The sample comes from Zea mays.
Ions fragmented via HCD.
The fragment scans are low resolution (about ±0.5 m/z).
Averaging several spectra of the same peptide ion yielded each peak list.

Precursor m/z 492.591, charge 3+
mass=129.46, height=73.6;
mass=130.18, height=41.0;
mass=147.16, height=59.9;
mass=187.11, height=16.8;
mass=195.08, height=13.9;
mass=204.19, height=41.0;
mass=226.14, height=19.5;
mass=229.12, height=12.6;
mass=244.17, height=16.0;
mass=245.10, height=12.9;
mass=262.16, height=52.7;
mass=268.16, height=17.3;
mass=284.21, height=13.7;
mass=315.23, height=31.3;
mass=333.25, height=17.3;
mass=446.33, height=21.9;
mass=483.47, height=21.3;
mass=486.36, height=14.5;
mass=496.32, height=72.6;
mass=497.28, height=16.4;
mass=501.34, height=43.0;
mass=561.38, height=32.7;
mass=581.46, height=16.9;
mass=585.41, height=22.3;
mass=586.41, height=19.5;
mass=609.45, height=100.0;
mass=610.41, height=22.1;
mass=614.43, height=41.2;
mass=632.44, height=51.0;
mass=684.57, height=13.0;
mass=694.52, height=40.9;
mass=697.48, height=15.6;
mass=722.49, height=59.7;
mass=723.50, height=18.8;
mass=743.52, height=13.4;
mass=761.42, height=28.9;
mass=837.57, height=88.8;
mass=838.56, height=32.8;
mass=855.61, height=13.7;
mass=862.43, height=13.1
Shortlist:
1. KSVGELTEADLEGK [0.99]
Modifications: none
Explained intensity: 37%
Cleavages seen: 10 of 13
Residues the ladder does not order: K1-V3, G4-E5
Marked peaks:
* 130.18 = y1-NH3
* 147.16 = y1
* 187.11 = y2-NH3 or b4(2+)
* 204.19 = y2
* 315.23 = b3
* 333.25 = y3
* 446.33 = y4
* 501.34 = b5
* 561.38 = y5
* 581.46 = y11(2+)
* 614.43 = b6
* 632.44 = y6
* 697.48 = b7-H2O
* 761.42 = y7
* 862.43 = y8